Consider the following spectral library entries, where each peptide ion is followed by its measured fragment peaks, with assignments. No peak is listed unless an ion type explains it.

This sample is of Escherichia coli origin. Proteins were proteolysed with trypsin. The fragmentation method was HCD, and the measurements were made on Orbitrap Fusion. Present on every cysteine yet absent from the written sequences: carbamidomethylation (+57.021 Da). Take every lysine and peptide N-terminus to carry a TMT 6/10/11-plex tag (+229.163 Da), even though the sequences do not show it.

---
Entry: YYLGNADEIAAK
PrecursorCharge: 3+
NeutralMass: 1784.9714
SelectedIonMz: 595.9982
mz: [172.07, 245.08, 376.28, 393.24, 447.32, 518.36, 528.31, 556.30, 590.32, 631.44, 669.39, 726.41, 840.45, 911.49, 1026.51, 1127.56, 1155.56, 1156.56]
h: [10, 12, 58, 17, 100, 98, 7, 37, 5, 22, 38, 31, 22, 10, 32, 8, 28, 31]
label: ["int(GN)", "int(DE)", "y_1", "b_1", "y_2", "y_3", "a_2", "b_2", "prec-17^3", "y_4", "b_3", "b_4", "b_5", "b_6", "b_7", "a_8", "b_8", "b_8 13C"]
Reliability: 0.99

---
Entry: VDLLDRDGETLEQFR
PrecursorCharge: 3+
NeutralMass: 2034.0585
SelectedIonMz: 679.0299
mz: [120.08, 158.09, 175.12, 305.16, 329.24, 444.27, 450.25, 528.80, 557.36, 579.29, 621.83, 625.81, 626.31, 663.85, 670.44, 672.36, 672.86, 673.36, 692.37, 728.90, 729.40, 785.47, 793.42, 796.41, 857.45, 922.46, 930.97, 979.48, 1094.51]
h: [41, 35, 87, 29, 20, 100, 49, 49, 59, 21, 31, 83, 87, 15, 51, 32, 33, 62, 18, 31, 33, 52, 100, 58, 25, 16, 47, 53, 30]
label: ["imm(F)", "y_1-17", "y_1", "y_2-17", "b_1", "b_2", "y_3", "b_7^2", "b_3", "y_4", "b_9^2", "y_10^2", "y_10^2 13C", "b_10-17^2", "b_4", "b_10^2", "b_10^2 13C", "prec-17^3", "y_5", "b_11^2", "b_11^2 13C", "b_5", "y_6", "y_13^2", "b_13^2", "y_7", "b_14^2", "y_8", "y_9"]
Reliability: 0.99

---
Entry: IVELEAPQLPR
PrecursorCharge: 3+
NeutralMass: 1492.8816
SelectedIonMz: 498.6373
mz: [169.10, 175.12, 198.12, 211.14, 226.12, 243.13, 255.14, 272.17, 297.17, 305.69, 339.20, 368.23, 385.26, 496.29, 513.31, 593.34, 610.37, 681.40, 684.45, 785.50, 810.45, 813.50, 856.54, 884.53]
h: [3, 15, 7, 3, 30, 6, 23, 21, 15, 55, 11, 6, 23, 10, 34, 5, 100, 27, 63, 11, 14, 58, 4, 9]
label: ["int(AP)", "y_1", "int(PQ-28)", "int(LP)", "int(PQ)", "int(EL)", "y_2-17", "y_2", "y_5-17^2", "y_5^2", "int(PQL)", "y_3-17", "y_3", "y_4-17", "y_4", "y_5-17", "y_5", "y_6", "b_4", "a_5", "y_7", "b_5", "a_6", "b_6"]
Reliability: 0.99